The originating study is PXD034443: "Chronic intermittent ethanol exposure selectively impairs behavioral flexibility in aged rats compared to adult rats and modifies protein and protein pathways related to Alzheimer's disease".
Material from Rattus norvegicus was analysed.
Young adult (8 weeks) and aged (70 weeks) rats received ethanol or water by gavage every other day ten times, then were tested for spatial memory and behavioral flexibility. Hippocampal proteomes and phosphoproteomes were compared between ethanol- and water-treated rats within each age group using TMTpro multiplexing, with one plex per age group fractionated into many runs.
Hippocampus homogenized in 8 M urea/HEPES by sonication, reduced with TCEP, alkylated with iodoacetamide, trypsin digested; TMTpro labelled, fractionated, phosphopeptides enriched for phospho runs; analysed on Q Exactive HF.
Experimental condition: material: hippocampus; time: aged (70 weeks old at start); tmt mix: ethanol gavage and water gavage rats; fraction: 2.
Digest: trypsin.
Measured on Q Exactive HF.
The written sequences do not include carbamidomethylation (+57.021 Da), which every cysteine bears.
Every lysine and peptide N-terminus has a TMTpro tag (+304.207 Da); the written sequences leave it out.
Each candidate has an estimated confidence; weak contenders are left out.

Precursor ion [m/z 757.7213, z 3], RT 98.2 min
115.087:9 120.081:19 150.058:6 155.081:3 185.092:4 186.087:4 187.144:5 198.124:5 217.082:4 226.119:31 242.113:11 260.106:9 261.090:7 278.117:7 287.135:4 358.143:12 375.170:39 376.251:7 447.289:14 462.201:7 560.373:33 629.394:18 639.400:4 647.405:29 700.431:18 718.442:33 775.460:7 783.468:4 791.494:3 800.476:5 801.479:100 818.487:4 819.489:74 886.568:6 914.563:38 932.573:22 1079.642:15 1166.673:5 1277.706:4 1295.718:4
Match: AALSATIFSEGQTLDSPQM
Posterior probability: 99%
Modified residues: only the fixed ones; Formula: C92[13C]7H160N22[15N]2O34S; Mass error: -0.2 ppm; Bonds covered: 14 of 18; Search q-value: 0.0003; Observed mass: 2270.142 Da
Fragment matches:
115.087 9 n/a
120.081 19 immonium F
150.058 6 y1
155.081 3 n/a
185.092 4 internal SP
186.087 4 internal GQ
187.144 5 n/a
198.124 5 internal PQ-CO
217.082 4 internal SE
226.119 31 internal PQ
242.113 11 n/a
260.106 9 y2-H2O
261.090 7 y2-NH3
278.117 7 y2
287.135 4 internal GQT
358.143 12 y3-NH3
375.170 39 y3
376.251 7 b1
447.289 14 b2
462.201 7 y4
560.373 33 b3
629.394 18 b4-H2O
639.400 4 n/a
647.405 29 b4
700.431 18 b5-H2O
718.442 33 b5
775.460 7 n/a
783.468 4 n/a
791.494 3 a6
800.476 5 n/a
801.479 100 b6-H2O
818.487 4 n/a
819.489 74 b6
886.568 6 n/a
914.563 38 b7-H2O
932.573 22 b7
1079.642 15 b8
1166.673 5 b9
1277.706 4 b10-H2O
1295.718 4 b10